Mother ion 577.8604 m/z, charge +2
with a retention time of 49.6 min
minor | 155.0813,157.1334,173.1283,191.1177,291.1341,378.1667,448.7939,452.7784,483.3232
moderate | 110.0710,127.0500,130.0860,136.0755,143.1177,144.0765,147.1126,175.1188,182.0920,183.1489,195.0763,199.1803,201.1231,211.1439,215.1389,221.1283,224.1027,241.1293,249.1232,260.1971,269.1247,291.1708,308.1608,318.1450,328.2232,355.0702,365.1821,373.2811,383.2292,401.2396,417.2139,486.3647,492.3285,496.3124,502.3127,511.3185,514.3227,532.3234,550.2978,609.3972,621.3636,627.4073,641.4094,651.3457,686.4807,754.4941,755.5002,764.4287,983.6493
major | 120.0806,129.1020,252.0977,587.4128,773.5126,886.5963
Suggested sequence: [Carbamidomethyl]-NPLSVTILIK
Posterior probability: 70%
Not ruled out: none
Observed mass: 1153.706 Da
Fragment ions: y(1)-18 at 129.1020; y(1)-17 at 130.0860; a(1) at 144.0765; y(1) at 147.1126; internal LS-28 at 173.1283; internal PL-28 at 183.1489; internal LS at 201.1231; internal PL at 211.1439; internal TI at 215.1389; a(2) at 241.1293; b(2)-17 at 252.0977; y(2) at 260.1971; b(2) at 269.1247; internal TIL at 328.2232; b(3)-17 at 365.1821; y(3) at 373.2811; internal LSVT at 401.2396; y(9)-18^2+ at 483.3232; y(4) at 486.3647; y(9)^2+ at 492.3285; b(5)-18 at 550.2978; y(5) at 587.4128; b(6)-18 at 651.3457; y(6) at 686.4807; y(7)-18 at 755.5002; b(7)-18 at 764.4287; y(7) at 773.5126; y(8) at 886.5963; y(9) at 983.6493

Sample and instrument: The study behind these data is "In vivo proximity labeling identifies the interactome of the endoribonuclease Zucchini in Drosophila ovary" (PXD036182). Sample origin: Drosophila melanogaster. Experimental condition: material: ovary; genotype: transgenic Zucchini-TurboID; treatment: bait: Zucchini-TurboID; extract: streptavidin-enriched biotinylated peptides. Protease for the digest: trypsin. MS2 spectra: HCD, acquired on Orbitrap Eclipse.